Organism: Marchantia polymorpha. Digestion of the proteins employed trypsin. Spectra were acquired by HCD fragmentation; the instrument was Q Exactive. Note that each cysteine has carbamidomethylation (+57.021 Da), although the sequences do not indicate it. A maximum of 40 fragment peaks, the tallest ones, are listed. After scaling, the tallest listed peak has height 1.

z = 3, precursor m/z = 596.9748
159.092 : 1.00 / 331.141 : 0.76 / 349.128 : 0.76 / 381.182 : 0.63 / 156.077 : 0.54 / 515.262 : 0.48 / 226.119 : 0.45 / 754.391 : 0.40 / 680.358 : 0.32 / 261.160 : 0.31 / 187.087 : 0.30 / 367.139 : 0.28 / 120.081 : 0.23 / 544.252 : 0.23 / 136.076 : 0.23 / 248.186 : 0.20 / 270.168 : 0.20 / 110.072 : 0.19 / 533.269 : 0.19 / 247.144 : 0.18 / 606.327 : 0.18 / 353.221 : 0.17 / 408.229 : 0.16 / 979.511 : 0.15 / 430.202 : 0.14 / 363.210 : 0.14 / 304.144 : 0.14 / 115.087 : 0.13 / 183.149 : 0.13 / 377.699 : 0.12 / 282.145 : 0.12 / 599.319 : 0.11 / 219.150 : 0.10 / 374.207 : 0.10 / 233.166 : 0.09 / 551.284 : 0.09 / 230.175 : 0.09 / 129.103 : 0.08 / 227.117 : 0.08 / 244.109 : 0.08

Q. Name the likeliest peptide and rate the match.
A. SGWVPPSVPQPIYPGAH (high)

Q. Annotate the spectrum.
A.
| m/z | ion |
|---|---|
| 110.072 | imm(H) |
| 136.076 | imm(Y) |
| 156.077 | y1 |
| 159.092 | imm(W) |
| 226.119 | int(PQ) |
| 227.117 | y2 |
| 244.109 | int(GW) |
| 282.145 | int(PPS) |
| 331.141 | b3 |
| 374.207 | int(PIY) |
| 377.699 | y7^2 |
| 544.252 | y5 |
| 599.319 | int(PQPIY) |
| 606.327 | int(PPSVPQ) |
| 680.358 | y13^2 |
| 754.391 | y7 |